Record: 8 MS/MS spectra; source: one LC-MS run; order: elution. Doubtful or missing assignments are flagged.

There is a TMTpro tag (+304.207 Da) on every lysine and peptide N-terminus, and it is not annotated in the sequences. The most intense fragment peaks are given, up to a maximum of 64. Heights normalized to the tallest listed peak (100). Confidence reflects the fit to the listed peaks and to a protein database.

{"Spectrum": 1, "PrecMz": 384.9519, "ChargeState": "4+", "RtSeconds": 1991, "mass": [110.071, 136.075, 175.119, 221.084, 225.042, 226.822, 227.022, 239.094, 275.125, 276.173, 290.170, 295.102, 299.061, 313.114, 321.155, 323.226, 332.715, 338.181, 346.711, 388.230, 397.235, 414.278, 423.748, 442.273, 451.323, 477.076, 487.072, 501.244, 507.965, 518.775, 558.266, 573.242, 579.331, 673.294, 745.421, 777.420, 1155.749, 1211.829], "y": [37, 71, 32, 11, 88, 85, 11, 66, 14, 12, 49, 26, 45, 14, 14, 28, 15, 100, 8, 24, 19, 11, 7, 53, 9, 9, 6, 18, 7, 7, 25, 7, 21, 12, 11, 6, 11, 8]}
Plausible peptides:
  HHITADGYYR [high]
What each peak is: 338.18 = y2; 136.08 = imm. Y; 442.27 = b1; 290.17 = b2 2+; 110.07 = imm. H; 175.12 = y1; 558.27 = y4; 388.23 = b4-H2O 2+; 579.33 = b2; 397.24 = b4 2+; 501.24 = y3; 321.16 = y2-NH3; 673.29 = y5; 414.28 = a1; 346.71 = b3 2+; 518.78 = b7 2+; 423.75 = b5-H2O 2+

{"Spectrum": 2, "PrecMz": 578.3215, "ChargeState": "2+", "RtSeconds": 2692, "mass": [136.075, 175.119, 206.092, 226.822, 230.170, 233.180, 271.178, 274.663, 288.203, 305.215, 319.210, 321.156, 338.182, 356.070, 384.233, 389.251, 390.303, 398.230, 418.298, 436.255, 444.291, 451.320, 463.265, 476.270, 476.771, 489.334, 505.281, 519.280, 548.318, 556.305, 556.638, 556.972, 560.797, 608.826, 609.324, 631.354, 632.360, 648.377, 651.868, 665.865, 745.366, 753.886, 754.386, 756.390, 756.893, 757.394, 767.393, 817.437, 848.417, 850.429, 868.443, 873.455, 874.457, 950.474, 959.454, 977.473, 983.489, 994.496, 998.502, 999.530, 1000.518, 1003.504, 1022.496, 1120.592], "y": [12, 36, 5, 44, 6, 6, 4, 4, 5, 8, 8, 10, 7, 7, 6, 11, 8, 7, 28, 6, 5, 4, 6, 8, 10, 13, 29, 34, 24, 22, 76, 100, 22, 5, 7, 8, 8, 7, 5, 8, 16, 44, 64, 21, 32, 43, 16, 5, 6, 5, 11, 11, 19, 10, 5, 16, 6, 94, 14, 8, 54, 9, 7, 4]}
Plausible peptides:
  MTTETLR [very low]
What each peak is: 175.12 = y1; 767.39 = b4; 389.25 = y3; 868.44 = b5; 305.22 = tag ion; 436.26 = b1; 850.43 = b5-H2O; 288.20 = y2; 271.18 = y2-NH3

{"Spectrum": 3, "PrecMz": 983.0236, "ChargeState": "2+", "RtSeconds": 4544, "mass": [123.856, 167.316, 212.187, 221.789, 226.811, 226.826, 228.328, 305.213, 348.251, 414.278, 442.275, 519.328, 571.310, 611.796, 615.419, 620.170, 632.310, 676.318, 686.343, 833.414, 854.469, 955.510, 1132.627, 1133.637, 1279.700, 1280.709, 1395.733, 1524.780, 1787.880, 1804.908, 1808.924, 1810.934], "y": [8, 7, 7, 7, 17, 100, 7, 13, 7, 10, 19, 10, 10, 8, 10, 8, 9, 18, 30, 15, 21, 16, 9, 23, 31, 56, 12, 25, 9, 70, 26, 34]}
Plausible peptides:
  HEDFPYQEILLTR [fairly high]
What each peak is: 1279.70 = y10; 686.34 = b3; 442.28 = b1; 833.41 = b4; 305.21 = tag ion; 414.28 = a1; 615.42 = y5; 571.31 = b2; 1132.63 = y9

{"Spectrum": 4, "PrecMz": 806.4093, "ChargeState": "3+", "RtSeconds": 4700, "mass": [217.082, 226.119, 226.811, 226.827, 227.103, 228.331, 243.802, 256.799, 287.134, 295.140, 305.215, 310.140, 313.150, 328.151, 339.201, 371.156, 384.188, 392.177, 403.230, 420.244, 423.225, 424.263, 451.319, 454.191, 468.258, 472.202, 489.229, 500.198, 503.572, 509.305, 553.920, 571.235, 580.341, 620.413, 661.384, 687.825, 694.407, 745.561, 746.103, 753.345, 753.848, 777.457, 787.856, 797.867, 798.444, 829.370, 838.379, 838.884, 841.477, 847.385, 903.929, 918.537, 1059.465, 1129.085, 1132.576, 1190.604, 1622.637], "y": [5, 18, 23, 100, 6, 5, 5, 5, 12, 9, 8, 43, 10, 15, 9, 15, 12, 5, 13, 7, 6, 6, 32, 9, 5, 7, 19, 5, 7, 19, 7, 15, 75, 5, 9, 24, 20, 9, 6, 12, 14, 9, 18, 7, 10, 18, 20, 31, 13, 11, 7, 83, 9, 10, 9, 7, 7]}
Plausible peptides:
  GFAPQLPETLPGTDEAPSQAS [fairly high]
What each peak is: 918.54 = b6; 580.34 = b3; 310.14 = int. PET-H2O; 509.31 = b2; 489.23 = y5; 328.15 = int. PET; 371.16 = int. PGTD; 571.24 = int. PGTDEA; 384.19 = int. APSQ; 287.13 = y3-H2O; 313.15 = int. PSQ; 1059.47 = y11; 339.20 = int. PQL; 295.14 = int. PSQ-H2O; 305.22 = tag ion; 472.20 = y5-NH3; 392.18 = y4; 500.20 = int. PGTDE
Probably co-isolated: DAGIHHM[+15.9949]YEMSTLIDDTMFNEK (4+, m/z 806.39): 451.32 = y1; 661.38 = b4; 694.41 = y3; 798.44 = b5; 841.48 = y4

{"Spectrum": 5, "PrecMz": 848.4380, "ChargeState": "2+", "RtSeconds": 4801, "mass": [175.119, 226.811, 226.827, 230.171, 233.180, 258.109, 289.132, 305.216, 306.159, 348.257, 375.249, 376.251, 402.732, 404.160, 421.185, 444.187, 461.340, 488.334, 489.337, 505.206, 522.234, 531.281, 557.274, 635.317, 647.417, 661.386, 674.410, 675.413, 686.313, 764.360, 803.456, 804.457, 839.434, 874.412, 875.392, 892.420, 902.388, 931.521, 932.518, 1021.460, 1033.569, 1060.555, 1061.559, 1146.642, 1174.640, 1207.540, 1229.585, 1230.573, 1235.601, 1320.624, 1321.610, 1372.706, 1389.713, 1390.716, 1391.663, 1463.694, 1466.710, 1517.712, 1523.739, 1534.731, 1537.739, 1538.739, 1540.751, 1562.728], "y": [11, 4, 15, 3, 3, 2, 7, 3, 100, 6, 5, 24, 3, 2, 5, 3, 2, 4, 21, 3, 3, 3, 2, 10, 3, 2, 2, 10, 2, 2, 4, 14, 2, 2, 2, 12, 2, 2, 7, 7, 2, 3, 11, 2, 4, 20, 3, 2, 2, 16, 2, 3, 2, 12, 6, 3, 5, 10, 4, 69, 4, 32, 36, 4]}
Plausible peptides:
  AIWEQELTDMR [high]
What each peak is: 306.16 = y2; 376.25 = b1; 489.34 = b2; 1207.54 = y9; 1320.62 = y10; 804.46 = b4; 1390.72 = b9; 892.42 = y7; 175.12 = y1; 1061.56 = b6; 675.41 = b3; 635.32 = y5; 289.13 = y2-NH3; 932.52 = b5; 1021.46 = y8; 348.26 = a1; 421.19 = y3; 1174.64 = b7; 305.22 = tag ion; 505.21 = y4-NH3; 444.19 = int. WEQ; 522.23 = y4; 647.42 = a3; 1372.71 = b9-H2O; 764.36 = y6; 404.16 = y3-NH3; 461.34 = a2; 258.11 = int. EQ; 875.39 = y7-NH3; 1033.57 = a6; 874.41 = y7-H2O; 1146.64 = a7; 839.43 = prec-H2O 2+; 557.27 = int. IWEQ

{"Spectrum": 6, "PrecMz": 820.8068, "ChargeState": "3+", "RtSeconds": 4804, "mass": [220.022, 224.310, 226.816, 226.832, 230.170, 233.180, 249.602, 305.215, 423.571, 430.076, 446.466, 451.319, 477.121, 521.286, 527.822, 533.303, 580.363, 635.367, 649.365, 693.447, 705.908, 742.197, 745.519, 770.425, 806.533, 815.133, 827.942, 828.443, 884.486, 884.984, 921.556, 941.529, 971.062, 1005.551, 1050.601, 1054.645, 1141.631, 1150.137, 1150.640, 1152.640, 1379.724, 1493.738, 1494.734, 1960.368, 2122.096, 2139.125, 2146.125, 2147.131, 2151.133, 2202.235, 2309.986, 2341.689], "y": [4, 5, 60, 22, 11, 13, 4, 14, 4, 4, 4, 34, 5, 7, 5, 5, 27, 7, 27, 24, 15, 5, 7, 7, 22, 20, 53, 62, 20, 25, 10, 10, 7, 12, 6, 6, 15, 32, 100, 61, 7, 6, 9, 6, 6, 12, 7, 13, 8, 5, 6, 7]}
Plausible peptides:
  SETKNELEDLLEK [high]
What each peak is: 828.44 = b9 2+ M+1; 827.94 = b9 2+; 451.32 = y1; 580.36 = y2; 649.37 = b6 2+; 884.98 = b10 2+ M+1; 693.45 = y3; 806.53 = y4; 884.49 = b10 2+; 815.13 = prec-NH3 3+; 705.91 = b7 2+; 305.22 = tag ion; 1005.55 = b12 2+; 921.56 = y5; 770.43 = b8 2+; 521.29 = b2; 1050.60 = y6; 1054.65 = b4; 527.82 = b4 2+

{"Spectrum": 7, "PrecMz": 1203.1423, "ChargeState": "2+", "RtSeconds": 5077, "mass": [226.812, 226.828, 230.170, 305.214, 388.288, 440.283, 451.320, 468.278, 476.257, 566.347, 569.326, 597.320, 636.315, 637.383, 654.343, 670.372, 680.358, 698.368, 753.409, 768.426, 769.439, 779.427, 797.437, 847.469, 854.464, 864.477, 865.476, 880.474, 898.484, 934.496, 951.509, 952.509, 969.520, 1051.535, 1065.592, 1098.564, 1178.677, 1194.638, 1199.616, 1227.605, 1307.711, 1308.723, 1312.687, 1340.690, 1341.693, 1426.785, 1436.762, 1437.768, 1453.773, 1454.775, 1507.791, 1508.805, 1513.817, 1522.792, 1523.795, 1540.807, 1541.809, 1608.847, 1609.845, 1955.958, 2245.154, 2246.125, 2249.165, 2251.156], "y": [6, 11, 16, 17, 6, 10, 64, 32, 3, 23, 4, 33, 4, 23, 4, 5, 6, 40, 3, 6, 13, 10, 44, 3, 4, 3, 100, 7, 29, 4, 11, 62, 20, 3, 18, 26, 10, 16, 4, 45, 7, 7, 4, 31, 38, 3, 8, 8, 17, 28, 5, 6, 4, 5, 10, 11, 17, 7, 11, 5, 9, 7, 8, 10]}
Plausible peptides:
  YETVTAEELLSPMADK [high]
What each peak is: 865.48 = y5; 451.32 = y1; 952.51 = y6; 1227.61 = b8; 797.44 = b4; 698.37 = b3; 1341.69 = b9 M+1; 597.32 = b2; 468.28 = b1; 1340.69 = b9; 898.48 = b5; 1454.78 = b10 M+1; 1098.56 = b7; 637.38 = y3; 566.35 = y2; 969.52 = b6; 1065.59 = y7; 1453.77 = b10; 1541.81 = b11 M+1; 305.21 = tag ion; 1194.64 = prec-NH3 2+; 769.44 = a4; 1609.85 = y12 M+1; 1540.81 = b11; 951.51 = b6-H2O; 440.28 = a1; 1178.68 = y8; 779.43 = b4-H2O; 1437.77 = y10 M+1; 1436.76 = y10; 1308.72 = y9 M+1; 1608.85 = y12; 1307.71 = y9; 880.47 = b5-H2O; 768.43 = y4; 680.36 = b3-H2O; 1508.81 = y11 M+1; 1507.79 = y11; 1522.79 = b11-H2O; 670.37 = a3; 854.46 = y13 2+; 569.33 = a2; 1199.62 = a8; 1312.69 = a9; 934.50 = y6-H2O; 847.47 = y5-H2O

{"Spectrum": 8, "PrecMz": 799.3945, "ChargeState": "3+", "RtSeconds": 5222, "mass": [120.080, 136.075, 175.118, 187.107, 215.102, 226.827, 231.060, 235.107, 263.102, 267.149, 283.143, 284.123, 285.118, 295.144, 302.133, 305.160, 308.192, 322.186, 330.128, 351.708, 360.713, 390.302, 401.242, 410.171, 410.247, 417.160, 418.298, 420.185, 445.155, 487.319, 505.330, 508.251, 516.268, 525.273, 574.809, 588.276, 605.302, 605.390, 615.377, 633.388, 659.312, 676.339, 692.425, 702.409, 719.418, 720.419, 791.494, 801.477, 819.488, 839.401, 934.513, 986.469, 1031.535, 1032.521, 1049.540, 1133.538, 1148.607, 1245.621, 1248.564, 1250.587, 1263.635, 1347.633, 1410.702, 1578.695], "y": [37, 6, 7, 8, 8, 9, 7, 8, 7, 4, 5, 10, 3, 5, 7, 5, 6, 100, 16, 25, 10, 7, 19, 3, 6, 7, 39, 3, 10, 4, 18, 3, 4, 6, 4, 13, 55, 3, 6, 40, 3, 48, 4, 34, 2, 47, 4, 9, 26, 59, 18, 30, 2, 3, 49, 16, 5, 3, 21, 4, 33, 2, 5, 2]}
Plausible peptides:
  ISQSVDDVDFFYAPADFR [high]
What each peak is: 322.19 = y2; 839.40 = y7; 605.30 = y5; 1049.54 = b7; 676.34 = y6; 720.42 = b4; 633.39 = b3; 418.30 = b1; 120.08 = imm. F; 702.41 = b4-H2O; 1263.64 = b9; 986.47 = y8; 819.49 = b5; 1248.56 = y10; 934.51 = b6; 505.33 = b2; 330.13 = int. VDD; 1133.54 = y9; 588.28 = y5-NH3; 445.16 = int. DDVD; 284.12 = int. PAD; 801.48 = b5-H2O; 215.10 = int. VD; 187.11 = int. SV; 235.11 = int. YA; 231.06 = int. DD; 302.13 = int. SVD; 417.16 = int. SVDD; 263.10 = int. DF; 175.12 = y1; 390.30 = a1; 136.08 = imm. Y; 615.38 = b3-H2O; 305.16 = y2-NH3; 1148.61 = b8; 1410.70 = b10; 295.14 = int. FF; 791.49 = a5; 267.15 = int. FF-CO; 692.43 = a4; 487.32 = b2-H2O; 508.25 = y4; 410.17 = int. DFF; 420.19 = y3-NH3; 605.39 = a3; 1245.62 = b9-H2O; 659.31 = y6-NH3; 1032.52 = b7-NH3; 1031.54 = b7-H2O; 1347.63 = y11

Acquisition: Enzyme: trypsin. Mass spectrometer: Orbitrap Fusion Lumos.